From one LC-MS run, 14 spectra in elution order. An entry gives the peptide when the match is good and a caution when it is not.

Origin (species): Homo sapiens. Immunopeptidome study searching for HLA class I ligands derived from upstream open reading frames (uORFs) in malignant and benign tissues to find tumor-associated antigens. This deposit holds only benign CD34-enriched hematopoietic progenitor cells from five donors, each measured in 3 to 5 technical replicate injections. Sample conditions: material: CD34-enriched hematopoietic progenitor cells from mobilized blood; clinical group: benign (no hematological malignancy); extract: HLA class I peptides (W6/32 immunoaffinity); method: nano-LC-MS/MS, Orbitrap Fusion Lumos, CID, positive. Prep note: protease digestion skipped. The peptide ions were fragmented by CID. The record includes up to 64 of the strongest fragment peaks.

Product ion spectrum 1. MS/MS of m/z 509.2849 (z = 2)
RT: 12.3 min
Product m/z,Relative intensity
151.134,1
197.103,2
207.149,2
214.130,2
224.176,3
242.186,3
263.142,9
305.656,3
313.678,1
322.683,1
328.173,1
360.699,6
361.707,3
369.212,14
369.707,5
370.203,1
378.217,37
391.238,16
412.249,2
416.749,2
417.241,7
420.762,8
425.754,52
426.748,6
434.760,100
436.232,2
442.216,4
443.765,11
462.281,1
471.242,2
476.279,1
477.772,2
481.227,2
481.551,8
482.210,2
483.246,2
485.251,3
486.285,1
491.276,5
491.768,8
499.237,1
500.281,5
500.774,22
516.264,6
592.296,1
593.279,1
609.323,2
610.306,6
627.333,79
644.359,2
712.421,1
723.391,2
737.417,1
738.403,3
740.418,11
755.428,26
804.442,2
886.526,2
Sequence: GRNNGKKLM [99%]
Modified residues: none
Matched intensity: 78%
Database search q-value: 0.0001
Residues the ladder does not order: G1-R2
Ions assigned: 197.103 -> b(2)-NH3, 214.130 -> b(2), 242.186 -> int. KL, 263.142 -> y(2), 305.656 -> b(6)-NH3^2+, 328.173 -> b(3), 369.212 -> b(7)-H2O^2+, 369.707 -> b(7)-NH3^2+, 378.217 -> b(7)^2+, 391.238 -> y(3), 425.754 -> b(8)-H2O^2+, 434.760 -> b(8)^2+, 442.216 -> b(4), 471.242 -> a(5), 481.227 -> b(5)-H2O, 482.210 -> b(5)-NH3, 499.237 -> b(5), 500.281 -> prec-H2O^2+, 500.774 -> prec-NH3^2+, 609.323 -> b(6)-H2O, 610.306 -> b(6)-NH3, 627.333 -> b(6), 737.417 -> b(7)-H2O, 738.403 -> b(7)-NH3, 755.428 -> b(7), 804.442 -> y(7)

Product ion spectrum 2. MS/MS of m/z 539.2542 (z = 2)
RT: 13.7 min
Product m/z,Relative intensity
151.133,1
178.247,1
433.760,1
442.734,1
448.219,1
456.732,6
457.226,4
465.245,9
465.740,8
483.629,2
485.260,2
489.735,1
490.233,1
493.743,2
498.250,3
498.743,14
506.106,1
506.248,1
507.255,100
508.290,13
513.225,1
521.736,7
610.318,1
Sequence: RRGAWGNNM[Oxidation] [60%]; alternatively other [40%]
Ions assigned: 448.219 -> b(8)-NH3^2+, 456.732 -> b(8)^2+, 507.255 -> prec-CH4SO^2+, 610.318 -> b(5)-NH3

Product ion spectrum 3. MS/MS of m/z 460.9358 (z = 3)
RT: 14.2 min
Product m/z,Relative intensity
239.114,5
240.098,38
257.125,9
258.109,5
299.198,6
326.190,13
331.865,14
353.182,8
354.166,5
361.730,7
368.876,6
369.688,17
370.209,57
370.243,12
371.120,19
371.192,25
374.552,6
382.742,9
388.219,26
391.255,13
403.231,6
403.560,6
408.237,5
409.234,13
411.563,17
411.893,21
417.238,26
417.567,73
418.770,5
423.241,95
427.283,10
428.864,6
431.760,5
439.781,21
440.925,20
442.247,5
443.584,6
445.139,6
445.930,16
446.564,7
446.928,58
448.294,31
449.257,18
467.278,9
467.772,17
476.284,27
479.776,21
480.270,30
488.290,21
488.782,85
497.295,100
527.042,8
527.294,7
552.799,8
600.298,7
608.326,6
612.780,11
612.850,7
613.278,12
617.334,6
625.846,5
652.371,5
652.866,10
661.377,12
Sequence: RRVGRRPDQQL [90%]
Modified residues: none
Matched intensity: 31%
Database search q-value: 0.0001
Residues the ladder does not order: R2-R6, Q9-L11
Ions assigned: 370.209 -> y(3)-H2O, 371.192 -> y(3)-NH3, 382.742 -> b(6)-NH3^2+, 388.219 -> y(3), 391.255 -> b(6)^2+, 439.781 -> b(7)^2+, 488.290 -> b(8)-H2O^2+, 488.782 -> b(8)-NH3^2+, 497.295 -> b(8)^2+, 600.298 -> y(5), 612.850 -> y(10)^2+

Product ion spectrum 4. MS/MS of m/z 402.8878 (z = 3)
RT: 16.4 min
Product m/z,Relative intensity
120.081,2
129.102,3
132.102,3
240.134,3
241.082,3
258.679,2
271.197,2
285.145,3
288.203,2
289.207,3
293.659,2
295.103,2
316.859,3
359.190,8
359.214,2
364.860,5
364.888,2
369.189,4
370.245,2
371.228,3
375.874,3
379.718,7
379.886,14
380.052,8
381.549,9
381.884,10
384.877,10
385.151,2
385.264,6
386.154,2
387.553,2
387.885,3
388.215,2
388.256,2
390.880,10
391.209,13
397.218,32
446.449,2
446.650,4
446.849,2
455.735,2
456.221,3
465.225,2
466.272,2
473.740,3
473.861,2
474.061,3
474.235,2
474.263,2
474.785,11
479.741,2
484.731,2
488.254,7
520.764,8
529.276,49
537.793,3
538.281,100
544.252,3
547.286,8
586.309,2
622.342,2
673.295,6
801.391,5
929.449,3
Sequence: EEFREKQKL [99%]
Modified residues: none
Matched intensity: 47%
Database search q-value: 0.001
Residues the ladder does not order: F3-E5
Ions assigned: 120.081 -> Imm-F, 132.102 -> y(1), 241.082 -> b(2)-H2O, 258.679 -> y(4)^2+, 316.859 -> y(7)^3+, 370.245 -> y(3)-H2O, 371.228 -> y(3)-NH3, 388.256 -> y(3), 465.225 -> b(7)-H2O^2+, 466.272 -> y(7)-NH3^2+, 474.235 -> b(7)^2+, 474.785 -> y(7)^2+, 529.276 -> b(8)-H2O^2+, 538.281 -> b(8)^2+, 544.252 -> b(4)-H2O, 673.295 -> b(5)-H2O, 801.391 -> b(6)-H2O, 929.449 -> b(7)-H2O

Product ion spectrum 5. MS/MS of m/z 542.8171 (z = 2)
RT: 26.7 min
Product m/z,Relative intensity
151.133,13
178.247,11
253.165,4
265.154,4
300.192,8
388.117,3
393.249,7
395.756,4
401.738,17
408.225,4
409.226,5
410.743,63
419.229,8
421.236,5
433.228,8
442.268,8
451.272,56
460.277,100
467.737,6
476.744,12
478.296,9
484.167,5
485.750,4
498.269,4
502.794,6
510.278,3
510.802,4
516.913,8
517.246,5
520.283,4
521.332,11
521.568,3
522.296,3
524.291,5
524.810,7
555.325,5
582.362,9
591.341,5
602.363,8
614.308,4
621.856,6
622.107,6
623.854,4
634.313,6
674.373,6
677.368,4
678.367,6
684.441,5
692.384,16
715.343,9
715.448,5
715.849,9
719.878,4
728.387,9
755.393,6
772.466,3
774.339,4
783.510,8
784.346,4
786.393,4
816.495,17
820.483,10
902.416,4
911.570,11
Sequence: ERVGLHKVF [95%]
Modified residues: none
Matched intensity: 47%
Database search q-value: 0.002
Residues the ladder does not order: R2-L5
Ions assigned: 265.154 -> y(2), 393.249 -> y(3), 401.738 -> b(7)-H2O^2+, 410.743 -> b(7)^2+, 451.272 -> b(8)-H2O^2+, 460.277 -> b(8)^2+, 478.296 -> y(8)^2+, 555.325 -> b(5), 674.373 -> b(6)-H2O, 692.384 -> b(6), 820.483 -> b(7)
Another precursor seems to contribute: IRTITVVQR/2 at m/z 543.34, with 602.363 -> y(5), 684.441 -> b(6), 715.448 -> y(6), 783.510 -> b(7), 816.495 -> y(7), 911.570 -> b(8)

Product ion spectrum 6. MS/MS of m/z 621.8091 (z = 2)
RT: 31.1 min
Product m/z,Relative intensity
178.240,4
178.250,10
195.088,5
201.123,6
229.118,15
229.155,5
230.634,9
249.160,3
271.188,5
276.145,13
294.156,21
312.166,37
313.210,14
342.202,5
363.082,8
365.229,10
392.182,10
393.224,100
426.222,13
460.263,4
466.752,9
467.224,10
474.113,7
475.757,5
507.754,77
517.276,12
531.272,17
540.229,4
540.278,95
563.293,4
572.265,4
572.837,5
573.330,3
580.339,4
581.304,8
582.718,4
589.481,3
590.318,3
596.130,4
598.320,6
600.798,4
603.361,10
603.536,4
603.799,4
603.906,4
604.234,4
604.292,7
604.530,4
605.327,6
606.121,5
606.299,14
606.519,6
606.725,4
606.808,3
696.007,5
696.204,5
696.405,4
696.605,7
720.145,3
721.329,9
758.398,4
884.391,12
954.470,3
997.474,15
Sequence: VEIYDRREY [99%]
Modified residues: none
Matched intensity: 32%
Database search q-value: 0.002
Residues the ladder does not order: V1-E2, Y4-D5
Ions assigned: 201.123 -> a(2), 229.118 -> b(2), 312.166 -> y(4)^2+, 342.202 -> b(3), 392.182 -> int. IYD, 466.752 -> b(7)^2+, 467.224 -> y(3), 507.754 -> y(7)^2+, 531.272 -> b(8)^2+, 606.299 -> y(4)-NH3, 721.329 -> y(5)-NH3, 884.391 -> y(6)-NH3, 997.474 -> y(7)-NH3

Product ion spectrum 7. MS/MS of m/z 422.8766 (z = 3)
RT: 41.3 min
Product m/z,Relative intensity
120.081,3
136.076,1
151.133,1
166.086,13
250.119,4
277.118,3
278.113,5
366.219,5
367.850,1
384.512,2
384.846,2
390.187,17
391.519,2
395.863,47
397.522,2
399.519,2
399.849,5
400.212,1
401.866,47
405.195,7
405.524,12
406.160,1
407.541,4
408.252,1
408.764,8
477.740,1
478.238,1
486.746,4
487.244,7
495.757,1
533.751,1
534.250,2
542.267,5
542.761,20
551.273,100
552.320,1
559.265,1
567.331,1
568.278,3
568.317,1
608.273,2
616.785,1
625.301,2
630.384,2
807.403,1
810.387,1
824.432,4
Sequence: NYKKFYEQF [90%]
Modified residues: none
Matched intensity: 48%
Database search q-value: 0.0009
Residues the ladder does not order: N1-Y2, K3-E7
Ions assigned: 120.081 -> Imm-F, 136.076 -> Imm-Y, 166.086 -> y(1), 250.119 -> a(2), 277.118 -> y(2)-NH3, 278.113 -> b(2), 406.160 -> y(3)-NH3, 478.238 -> b(7)-H2O^2+, 486.746 -> y(7)-NH3^2+, 487.244 -> b(7)^2+, 542.267 -> b(8)-H2O^2+, 542.761 -> b(8)-NH3^2+, 551.273 -> b(8)^2+, 567.331 -> int. YKKF, 568.278 -> y(8)-NH3^2+

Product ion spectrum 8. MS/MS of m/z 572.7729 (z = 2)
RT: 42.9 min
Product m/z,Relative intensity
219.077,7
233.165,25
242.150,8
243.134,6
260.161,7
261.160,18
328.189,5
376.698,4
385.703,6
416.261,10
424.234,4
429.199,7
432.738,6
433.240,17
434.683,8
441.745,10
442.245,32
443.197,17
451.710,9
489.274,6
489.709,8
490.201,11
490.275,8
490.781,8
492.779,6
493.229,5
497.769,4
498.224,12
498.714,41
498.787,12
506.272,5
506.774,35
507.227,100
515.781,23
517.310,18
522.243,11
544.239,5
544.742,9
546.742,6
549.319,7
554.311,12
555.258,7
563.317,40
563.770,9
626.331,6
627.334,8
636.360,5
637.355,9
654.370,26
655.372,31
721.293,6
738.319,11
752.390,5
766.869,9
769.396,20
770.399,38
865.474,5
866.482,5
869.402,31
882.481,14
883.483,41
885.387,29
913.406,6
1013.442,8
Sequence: NLHSGDNFQL [90%]
Modified residues: none
Matched intensity: 28%
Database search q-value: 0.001
Residues the ladder does not order: N1-N7
Ions assigned: 242.150 -> y(2)-H2O, 243.134 -> y(2)-NH3, 260.161 -> y(2), 434.683 -> b(8)-NH3^2+, 443.197 -> b(8)^2+, 498.224 -> b(9)-H2O^2+, 498.714 -> b(9)-NH3^2+, 507.227 -> b(9)^2+, 563.770 -> prec-H2O^2+, 721.293 -> b(7)-NH3, 738.319 -> b(7), 885.387 -> b(8), 1013.442 -> b(9)

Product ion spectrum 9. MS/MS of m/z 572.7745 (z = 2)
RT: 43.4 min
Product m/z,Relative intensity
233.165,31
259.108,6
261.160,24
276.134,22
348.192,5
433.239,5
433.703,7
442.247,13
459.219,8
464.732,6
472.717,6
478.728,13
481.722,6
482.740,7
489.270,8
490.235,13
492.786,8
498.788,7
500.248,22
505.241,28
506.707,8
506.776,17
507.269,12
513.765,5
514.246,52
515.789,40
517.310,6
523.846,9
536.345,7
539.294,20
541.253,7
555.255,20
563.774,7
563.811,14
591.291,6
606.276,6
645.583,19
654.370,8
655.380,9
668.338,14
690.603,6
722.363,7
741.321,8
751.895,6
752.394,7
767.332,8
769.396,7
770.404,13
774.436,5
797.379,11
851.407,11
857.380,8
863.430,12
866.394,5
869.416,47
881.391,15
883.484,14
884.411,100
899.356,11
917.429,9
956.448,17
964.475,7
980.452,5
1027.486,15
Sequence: FQKNGFEQF [90%]
Modified residues: none
Matched intensity: 15%
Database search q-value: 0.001
Residues the ladder does not order: F1-Q2, N4-F6
Ions assigned: 259.108 -> b(2)-NH3, 276.134 -> b(2), 481.722 -> b(8)-NH3^2+, 490.235 -> b(8)^2+, 563.774 -> prec-H2O^2+, 722.363 -> b(6), 741.321 -> y(6), 851.407 -> b(7), 869.416 -> y(7), 980.452 -> y(8)-NH3
Another precursor seems to contribute: FLSEEGGHVAV/2 at m/z 572.79, with 261.160 -> b(2), 348.192 -> b(3), 539.294 -> y(6), 606.276 -> b(5), 668.338 -> y(7), 797.379 -> y(8), 857.380 -> b(8), 884.411 -> y(9), 956.448 -> b(9), 1027.486 -> b(10)

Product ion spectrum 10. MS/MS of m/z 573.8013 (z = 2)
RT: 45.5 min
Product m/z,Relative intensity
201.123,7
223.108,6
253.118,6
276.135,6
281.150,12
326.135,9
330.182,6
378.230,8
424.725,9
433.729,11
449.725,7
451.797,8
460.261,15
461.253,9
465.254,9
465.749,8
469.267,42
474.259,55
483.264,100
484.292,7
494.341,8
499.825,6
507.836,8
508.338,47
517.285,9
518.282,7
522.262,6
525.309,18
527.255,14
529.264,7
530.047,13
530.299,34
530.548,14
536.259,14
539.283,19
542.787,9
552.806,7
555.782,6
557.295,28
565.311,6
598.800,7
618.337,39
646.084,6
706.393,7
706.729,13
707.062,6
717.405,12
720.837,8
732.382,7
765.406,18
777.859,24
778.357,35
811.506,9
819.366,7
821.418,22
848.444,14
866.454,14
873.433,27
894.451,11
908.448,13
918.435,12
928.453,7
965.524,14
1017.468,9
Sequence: KRFADFTVY [99%]
Modified residues: none
Matched intensity: 31%
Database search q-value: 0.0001
Residues the ladder does not order: K1-D5
Ions assigned: 281.150 -> y(2), 424.725 -> b(7)-H2O^2+, 433.729 -> b(7)^2+, 474.259 -> b(8)-H2O^2+, 483.264 -> b(8)^2+, 529.264 -> y(4), 618.337 -> b(5), 765.406 -> b(6), 848.444 -> b(7)-H2O, 866.454 -> b(7), 965.524 -> b(8)

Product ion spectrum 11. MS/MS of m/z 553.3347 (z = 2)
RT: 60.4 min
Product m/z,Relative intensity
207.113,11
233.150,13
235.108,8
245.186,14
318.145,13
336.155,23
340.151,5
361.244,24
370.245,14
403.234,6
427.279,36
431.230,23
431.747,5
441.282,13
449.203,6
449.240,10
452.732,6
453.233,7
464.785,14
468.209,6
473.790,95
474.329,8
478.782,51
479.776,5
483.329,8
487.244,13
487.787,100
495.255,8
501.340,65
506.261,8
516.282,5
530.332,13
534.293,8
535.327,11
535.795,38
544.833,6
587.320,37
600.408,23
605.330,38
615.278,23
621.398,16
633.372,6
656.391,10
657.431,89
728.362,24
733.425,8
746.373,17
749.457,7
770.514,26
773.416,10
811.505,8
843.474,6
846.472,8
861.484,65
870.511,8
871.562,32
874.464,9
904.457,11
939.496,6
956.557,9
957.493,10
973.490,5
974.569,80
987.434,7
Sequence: AYTLGVKQLI [99%]
Modified residues: none
Matched intensity: 61%
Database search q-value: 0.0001
Residues the ladder does not order: A1-Y2
Ions assigned: 207.113 -> a(2), 235.108 -> b(2), 245.186 -> y(2), 318.145 -> b(3)-H2O, 336.155 -> b(3), 370.245 -> int. KQL, 427.279 -> y(8)-H2O^2+, 431.230 -> b(4)-H2O, 449.240 -> b(4), 478.782 -> b(9)-H2O^2+, 483.329 -> y(4)-H2O, 487.787 -> b(9)^2+, 501.340 -> y(4), 506.261 -> b(5), 587.320 -> b(6)-H2O, 600.408 -> y(5), 605.330 -> b(6), 657.431 -> y(6), 733.425 -> b(7), 770.514 -> y(7), 843.474 -> b(8)-H2O, 861.484 -> b(8), 871.562 -> y(8), 956.557 -> b(9)-H2O, 974.569 -> b(9)
Another precursor seems to contribute: EEVQFLKTL/2 at m/z 553.81, with 233.150 -> y(2), 361.244 -> y(3), 474.329 -> y(4), 621.398 -> y(5), 746.373 -> b(6), 749.457 -> y(6), 874.464 -> b(7)

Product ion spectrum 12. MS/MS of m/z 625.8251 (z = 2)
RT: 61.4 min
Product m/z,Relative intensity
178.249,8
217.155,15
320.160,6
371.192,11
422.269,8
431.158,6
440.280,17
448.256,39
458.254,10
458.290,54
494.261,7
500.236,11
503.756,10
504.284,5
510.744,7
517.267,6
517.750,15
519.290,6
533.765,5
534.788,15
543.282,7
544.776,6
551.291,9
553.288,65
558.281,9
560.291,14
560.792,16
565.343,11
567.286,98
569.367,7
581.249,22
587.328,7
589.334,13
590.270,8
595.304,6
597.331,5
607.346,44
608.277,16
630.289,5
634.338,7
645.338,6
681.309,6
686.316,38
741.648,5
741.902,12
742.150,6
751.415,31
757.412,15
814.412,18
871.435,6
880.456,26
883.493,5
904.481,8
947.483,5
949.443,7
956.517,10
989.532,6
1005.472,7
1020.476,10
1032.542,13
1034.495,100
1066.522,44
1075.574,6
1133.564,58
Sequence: ALGEEWKGYVV [99%]
Modified residues: none
Matched intensity: 49%
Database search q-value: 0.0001
Residues the ladder does not order: A1-L2, G3-E4
Ions assigned: 217.155 -> y(2), 320.160 -> int. GYV, 371.192 -> b(4), 448.256 -> int. KGYV, 500.236 -> b(5), 517.750 -> b(9)^2+, 533.765 -> y(9)^2+, 558.281 -> b(10)-H2O^2+, 567.286 -> b(10)^2+, 686.316 -> b(6), 751.415 -> y(6), 814.412 -> b(7), 871.435 -> b(8), 880.456 -> y(7), 1034.495 -> b(9), 1066.522 -> y(9), 1133.564 -> b(10)

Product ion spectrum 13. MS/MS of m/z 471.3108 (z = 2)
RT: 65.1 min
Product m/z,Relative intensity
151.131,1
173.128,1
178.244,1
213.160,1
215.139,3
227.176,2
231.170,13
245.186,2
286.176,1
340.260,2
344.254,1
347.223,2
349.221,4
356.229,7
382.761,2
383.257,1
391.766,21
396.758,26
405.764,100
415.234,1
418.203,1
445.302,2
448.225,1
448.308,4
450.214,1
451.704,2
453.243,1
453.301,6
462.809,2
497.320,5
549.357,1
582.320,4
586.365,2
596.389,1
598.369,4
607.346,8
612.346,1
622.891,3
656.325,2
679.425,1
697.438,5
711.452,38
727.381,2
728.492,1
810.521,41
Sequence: GRIGLTIVI [75%]; alternatively GRVLAVTLL [20%]
More than one peptide fits the precursor and some of the fragments.
Ions assigned, taking the likeliest candidate: 213.160 -> y(2)-H2O, 215.139 -> int. LT, 231.170 -> y(2), 344.254 -> y(3), 347.223 -> b(7)-H2O^2+, 356.229 -> b(7)^2+, 396.758 -> b(8)-H2O^2+, 405.764 -> b(8)^2+, 445.302 -> y(4), 497.320 -> b(5), 598.369 -> b(6), 711.452 -> b(7), 728.492 -> y(7), 810.521 -> b(8)

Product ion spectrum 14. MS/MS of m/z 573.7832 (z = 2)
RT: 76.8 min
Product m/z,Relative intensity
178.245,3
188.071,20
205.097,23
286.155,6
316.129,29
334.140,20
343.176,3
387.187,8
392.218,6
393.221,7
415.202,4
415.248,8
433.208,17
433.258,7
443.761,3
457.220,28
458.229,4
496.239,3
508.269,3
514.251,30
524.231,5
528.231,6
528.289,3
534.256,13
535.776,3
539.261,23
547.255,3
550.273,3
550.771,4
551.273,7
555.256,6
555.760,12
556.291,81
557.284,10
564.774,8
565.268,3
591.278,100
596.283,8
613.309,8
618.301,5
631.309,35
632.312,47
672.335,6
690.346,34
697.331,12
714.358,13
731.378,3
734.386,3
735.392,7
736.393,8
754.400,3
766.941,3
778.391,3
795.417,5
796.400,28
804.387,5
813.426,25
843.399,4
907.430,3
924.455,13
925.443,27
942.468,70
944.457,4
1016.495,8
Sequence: VWGNVGTVEW [98%]
Modified residues: none
Matched intensity: 69%
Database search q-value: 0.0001
Residues the ladder does not order: V1-W2
Ions assigned: 205.097 -> y(1), 286.155 -> b(2), 316.129 -> y(2)-H2O, 334.140 -> y(2), 343.176 -> b(3), 387.187 -> int. GTVE, 415.202 -> y(3)-H2O, 433.208 -> y(3), 457.220 -> b(4), 528.289 -> a(5), 534.256 -> y(4), 539.261 -> b(5)-NH3, 556.291 -> b(5), 564.774 -> prec-H2O^2+, 565.268 -> prec-NH3^2+, 591.278 -> y(5), 596.283 -> b(6)-NH3, 613.309 -> b(6), 672.335 -> y(6)-H2O, 690.346 -> y(6), 697.331 -> b(7)-NH3, 714.358 -> b(7), 795.417 -> b(8)-H2O, 796.400 -> b(8)-NH3, 804.387 -> y(7), 813.426 -> b(8), 843.399 -> y(8)-H2O, 924.455 -> b(9)-H2O, 925.443 -> b(9)-NH3, 942.468 -> b(9)